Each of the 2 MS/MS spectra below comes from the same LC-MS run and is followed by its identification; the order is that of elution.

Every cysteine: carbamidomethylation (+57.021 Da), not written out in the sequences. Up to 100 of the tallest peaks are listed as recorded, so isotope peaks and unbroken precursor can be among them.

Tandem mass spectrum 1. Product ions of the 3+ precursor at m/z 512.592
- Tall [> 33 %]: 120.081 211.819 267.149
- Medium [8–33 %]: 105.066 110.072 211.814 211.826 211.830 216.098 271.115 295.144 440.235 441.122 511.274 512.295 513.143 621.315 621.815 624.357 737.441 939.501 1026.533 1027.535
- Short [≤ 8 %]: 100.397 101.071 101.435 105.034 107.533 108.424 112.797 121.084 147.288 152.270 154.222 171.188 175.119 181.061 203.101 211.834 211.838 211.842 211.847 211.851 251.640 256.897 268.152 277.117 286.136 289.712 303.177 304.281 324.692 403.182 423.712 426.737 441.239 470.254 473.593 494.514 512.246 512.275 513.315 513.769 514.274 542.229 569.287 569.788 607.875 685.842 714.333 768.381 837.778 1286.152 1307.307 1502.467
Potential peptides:
1. FFSQSSDLIAHQR, probability 99%
From protein: Zinc finger protein 772 (ZNF772, Q68DY9) | Order not fixed by the main ion series: S3-Q4, I9-A10
Peak assignments: y1+ (175.119), y2+ (303.177), y3+ (440.235), y5+ (624.357), y6+ (737.441), y7++ (426.737), y8+ (939.501), y8++ (470.254), y9+ (1026.533), y11++ (621.315), b2+ (295.144), y10-NH3++ (569.287), y12-H2O++ (685.842), a2+ (267.149), parent++ (768.381), int. SQ (216.098), int. SSDL (403.182), Imm-Q (101.071), Imm-H (110.072), Imm-F (120.081), Imm-F M+1 (121.084), a2+ M+1 (268.152), y3+ M+1 (441.239), y10-NH3++ M+1 (569.788), y11++ M+1 (621.815), y9+ M+1 (1027.535)

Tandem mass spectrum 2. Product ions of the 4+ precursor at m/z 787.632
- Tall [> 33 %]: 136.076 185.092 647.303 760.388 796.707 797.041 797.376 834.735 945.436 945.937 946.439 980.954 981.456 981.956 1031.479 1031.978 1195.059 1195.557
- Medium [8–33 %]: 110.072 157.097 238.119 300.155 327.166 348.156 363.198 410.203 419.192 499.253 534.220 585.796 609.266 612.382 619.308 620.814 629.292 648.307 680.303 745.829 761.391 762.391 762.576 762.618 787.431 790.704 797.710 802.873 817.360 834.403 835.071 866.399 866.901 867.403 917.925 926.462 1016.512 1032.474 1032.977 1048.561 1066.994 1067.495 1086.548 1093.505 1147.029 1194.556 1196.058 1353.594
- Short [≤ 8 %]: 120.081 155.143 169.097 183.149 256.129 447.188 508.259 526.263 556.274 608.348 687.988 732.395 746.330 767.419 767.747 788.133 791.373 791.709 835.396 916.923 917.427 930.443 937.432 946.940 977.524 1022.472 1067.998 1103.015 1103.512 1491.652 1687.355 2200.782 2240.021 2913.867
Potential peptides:
1. SPYADIIPSAATAGTGAIHMEYLHAMDSTR, probability 99%
From protein: Transcriptional activator GLI3 (GLI3, P10071) | Order not fixed by the main ion series: S1-P2, P8-A10, G16-I18, M20-E21, M26-D27, S28-R30
Peak assignments: y3+ (363.198), y5+ (609.266), y6+ (680.303), y7+ (817.360), y8+ (930.443), y9+ (1093.505), y11+ (1353.594), y12++ (745.829), y15++ (866.399), y16++ (916.923), y17++ (945.436), y18++ (980.954), y19++ (1031.479), y19+++ (687.988), y20++ (1066.994), y23++ (1194.556), y23+++ (796.707), y24+++ (834.403), b2+ (185.092), b3+ (348.156), b4+ (419.192), b5+ (534.220), b6+ (647.303), b7+ (760.388), b11+ (1086.548), y19-H2O++ (1022.472), b6-H2O+ (629.292), b9-H2O+ (926.462), a2+ (157.097), a6+ (619.308), a7+ (732.395), int. PSA-H2O (238.119), int. PSA (256.129), int. ADI (300.155), int. PSAA (327.166), int. PYAD (447.188), int. PSAATA (499.253), Imm-H (110.072), Imm-Y (136.076), b6+ M+1 (648.307), y12++ M+1 (746.330), b7+ M+1 (761.391), b7+ M+2 (762.391), y23+++ M+1 (797.041), y23+++ M+2 (797.376), y23+++ M+3 (797.710), y15++ M+1 (866.901), y15++ M+2 (867.403), y16++ M+1 (917.427), y16++ M+2 (917.925), y17++ M+1 (945.937), y17++ M+2 (946.439), y17++ M+3 (946.940), y18++ M+1 (981.456), y18++ M+2 (981.956), y19++ M+1 (1031.978), y19++ M+2 (1032.474), y19++ M+3 (1032.977), y20++ M+1 (1067.495), y20++ M+2 (1067.998)

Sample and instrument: The sample derives from Homo sapiens. Conditions of this sample: strain: U2OS; material: cells; extract: SUMO-modified peptides enriched; method: Q Exactive HF, fractionated; fraction: fraction 5. The digesting enzyme was trypsin. Precursor fragmentation: HCD.